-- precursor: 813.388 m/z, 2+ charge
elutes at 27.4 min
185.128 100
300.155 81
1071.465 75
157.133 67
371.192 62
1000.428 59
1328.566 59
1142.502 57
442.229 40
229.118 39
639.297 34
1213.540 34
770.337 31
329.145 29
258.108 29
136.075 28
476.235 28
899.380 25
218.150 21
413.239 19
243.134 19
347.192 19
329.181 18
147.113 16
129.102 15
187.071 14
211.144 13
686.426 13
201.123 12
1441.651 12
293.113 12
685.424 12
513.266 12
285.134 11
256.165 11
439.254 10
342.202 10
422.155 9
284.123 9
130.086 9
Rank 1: LAIDAAATEMYEEAK [99%]
Modified residues: none
Elemental formula: C70H112N16O26S
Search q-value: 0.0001
Observed mass: 1624.761 Da
Fragment ions: 147.113: y1, 218.150: y2, 347.192: y3, 476.235: y4, 639.297: y5, 770.337: y6, 899.380: y7, 1000.428: y8, 1071.465: y9, 1142.502: y10, 1213.540: y11, 1328.566: y12, 1441.651: y13, 185.128: b2, 413.239: b4, 129.102: y1-H2O, 130.086: y1-NH3, 201.123: y2-NH3, 329.181: y3-H2O, 157.133: a2, 187.071: DA internal, 229.118: ID internal, 258.108: DAA internal, 293.113: YE internal, 300.155: AID internal, 329.145: DAAA internal, 371.192: AIDA internal, 422.155: YEE internal, 136.075: Imm-Y

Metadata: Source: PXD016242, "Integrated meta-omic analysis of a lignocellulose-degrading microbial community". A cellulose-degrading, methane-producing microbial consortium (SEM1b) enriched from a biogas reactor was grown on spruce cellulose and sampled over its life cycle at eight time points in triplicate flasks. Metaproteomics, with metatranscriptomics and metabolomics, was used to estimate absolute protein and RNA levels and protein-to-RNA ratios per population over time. Recorded for this sample: organism: SEM1b microbial consortium (Ruminiclostridium thermocellum, Coprothermobacter proteolyticus, Methanothermobacter thermautotrophicus and others); material: cells from culture; medium: spruce cellulose medium; time: 18 h. For digestion, trypsin was used. Instrument: Q Exactive, HCD.